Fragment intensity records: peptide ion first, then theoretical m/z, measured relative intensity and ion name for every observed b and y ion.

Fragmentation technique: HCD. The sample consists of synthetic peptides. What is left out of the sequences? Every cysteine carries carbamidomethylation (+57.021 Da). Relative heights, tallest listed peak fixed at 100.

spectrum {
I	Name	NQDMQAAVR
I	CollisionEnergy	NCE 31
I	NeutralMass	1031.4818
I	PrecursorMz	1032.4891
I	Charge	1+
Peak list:
> 175.119 [33%] = y1+
> 345.224 [4%] = y3+
> 358.136 [7%] = b3+
> 489.176 [7%] = b4+
> 617.235 [8%] = b5+
> 675.361 [100%] = y6+
> 688.272 [10%] = b6+
> 759.309 [12%] = b7+
> 790.388 [6%] = y7+
> 858.377 [5%] = b8+
}

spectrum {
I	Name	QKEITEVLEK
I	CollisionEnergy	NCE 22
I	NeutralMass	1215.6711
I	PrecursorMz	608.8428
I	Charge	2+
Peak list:
> 147.113 [3%] = y1+
> 257.161 [1%] = b2+
> 276.155 [1%] = y2+
> 386.203 [1%] = b3+
> 389.239 [1%] = y3+
> 488.308 [1%] = y4+
> 499.287 [1%] = b4+
> 544.814 [1%] = y9++
> 600.335 [100%] = b5+
> 617.350 [1%] = y5+
> 718.398 [3%] = y6+
> 831.482 [1%] = y7+
> 960.525 [4%] = y8+
}

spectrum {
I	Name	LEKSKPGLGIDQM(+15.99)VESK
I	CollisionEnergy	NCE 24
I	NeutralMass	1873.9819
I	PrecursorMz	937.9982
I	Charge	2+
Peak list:
> 234.145 [9%] = y2+
> 243.134 [6%] = b2+
> 363.187 [8%] = y3+
> 371.229 [16%] = b3+
> 458.261 [21%] = b4+
> 586.356 [61%] = b5+
> 709.371 [4%] = y13++
> 737.350 [30%] = y6+
> 752.887 [11%] = y14++
> 756.908 [5%] = b14++
> 816.935 [43%] = y15++
> 821.429 [29%] = b15++
> 852.377 [7%] = y7+
> 853.514 [13%] = b8+
> 864.945 [10%] = b16++
> 881.456 [4%] = y16++
> 1022.482 [14%] = y9+
> 1023.620 [5%] = b10+
> 1138.647 [30%] = b11+
> 1192.588 [4%] = y11+
> 1289.641 [100%] = y12+
> 1504.768 [8%] = y14+
}

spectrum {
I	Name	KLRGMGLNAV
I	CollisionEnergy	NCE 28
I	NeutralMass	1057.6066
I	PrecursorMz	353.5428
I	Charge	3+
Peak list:
> 118.086 [100%] = y1+
> 189.123 [22%] = y2+
> 242.186 [20%] = b2+
> 322.189 [46%] = b6++
> 378.731 [76%] = b7++
> 435.753 [68%] = b8++
> 471.271 [14%] = b9++
> 604.312 [7%] = y6+
> 643.371 [16%] = b6+
> 756.455 [32%] = b7+
> 870.498 [24%] = b8+
}

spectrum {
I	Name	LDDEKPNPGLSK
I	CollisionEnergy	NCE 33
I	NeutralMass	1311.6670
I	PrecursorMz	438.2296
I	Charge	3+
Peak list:
> 147.113 [26%] = y1+
> 229.118 [13%] = b2+
> 234.145 [34%] = y2+
> 251.155 [6%] = y5++
> 347.229 [6%] = y3+
> 356.703 [6%] = y7++
> 404.250 [6%] = y4+
> 420.751 [16%] = y8++
> 485.272 [12%] = y9++
> 501.303 [56%] = y5+
> 542.785 [21%] = y10++
> 600.299 [55%] = y11++
> 615.346 [7%] = y6+
> 712.399 [100%] = y7+
> 840.494 [8%] = y8+
> 966.453 [7%] = b9+
> 969.536 [3%] = y9+
}